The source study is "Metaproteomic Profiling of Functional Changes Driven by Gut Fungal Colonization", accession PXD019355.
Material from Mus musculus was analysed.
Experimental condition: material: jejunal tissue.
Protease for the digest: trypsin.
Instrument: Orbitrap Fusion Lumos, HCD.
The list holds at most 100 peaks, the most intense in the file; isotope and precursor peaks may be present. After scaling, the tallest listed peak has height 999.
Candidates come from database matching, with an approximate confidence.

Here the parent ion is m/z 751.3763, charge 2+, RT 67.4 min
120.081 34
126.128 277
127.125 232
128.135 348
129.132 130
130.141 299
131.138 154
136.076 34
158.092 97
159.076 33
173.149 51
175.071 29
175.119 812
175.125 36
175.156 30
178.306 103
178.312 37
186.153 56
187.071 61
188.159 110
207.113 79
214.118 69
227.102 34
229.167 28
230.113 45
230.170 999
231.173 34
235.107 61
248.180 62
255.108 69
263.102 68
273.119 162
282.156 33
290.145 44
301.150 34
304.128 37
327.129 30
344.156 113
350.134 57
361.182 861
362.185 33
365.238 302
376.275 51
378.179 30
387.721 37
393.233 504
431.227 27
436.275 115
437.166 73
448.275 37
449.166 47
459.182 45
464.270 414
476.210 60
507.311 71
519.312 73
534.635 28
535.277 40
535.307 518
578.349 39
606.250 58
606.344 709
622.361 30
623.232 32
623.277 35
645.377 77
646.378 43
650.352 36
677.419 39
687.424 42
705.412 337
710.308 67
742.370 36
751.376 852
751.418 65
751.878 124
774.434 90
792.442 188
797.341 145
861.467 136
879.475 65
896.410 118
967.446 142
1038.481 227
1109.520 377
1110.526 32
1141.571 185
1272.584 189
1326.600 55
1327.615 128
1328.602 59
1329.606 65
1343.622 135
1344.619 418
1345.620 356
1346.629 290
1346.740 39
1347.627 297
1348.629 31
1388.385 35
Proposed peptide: (+229.16)-YAAAVSSFDADR (confidence 99%)
Modifications: a TMT 6/10/11-plex tag on the N-terminus; Precursor error: -2.1 ppm; Cleavages seen: 11 of 11; Protein: Lactase/phlorizin hydrolase (Lct, F8VPT3); Taxon: Mus musculus; Stretches of unproven order: none
Peak identities: 175.119 y1, 290.145 y2, 361.182 y3, 476.210 y4, 623.277 y5, 710.308 y6, 797.341 y7, 896.410 y8, 967.446 y9, 1038.481 y10, 1109.520 y11, 393.233 b1, 464.270 b2, 535.307 b3, 606.344 b4, 705.412 b5, 792.442 b6, 879.475 b7, 1141.571 b9, 158.092 y1-NH3, 273.119 y2-NH3, 344.156 y3-NH3, 459.182 y4-NH3, 606.250 y5-NH3, 774.434 b6-H2O, 861.467 b7-H2O, 365.238 a1, 436.275 a2, 507.311 a3, 578.349 a4, 677.419 a5, 742.370 prec-H2O^2+, 751.376 prec^2+, 159.076 internal-DA-CO, 175.071 internal-SS, 187.071 internal-DA, 207.113 internal-SF-CO, 214.118 internal-AAA, 235.107 internal-SF, 263.102 internal-FD, 350.134 internal-SFD, 437.166 internal-SSFD, 449.166 internal-FDAD, 120.081 F immonium, 136.076 Y immonium, 230.170 intact tag, 126.128 reporter, 127.125 reporter, 128.135 reporter, 129.132 reporter, 130.141 reporter, 131.138 reporter, 231.173 intact tag iso1, 362.185 y3 iso1, 751.878 prec^2+ iso1, 1110.526 y11 iso1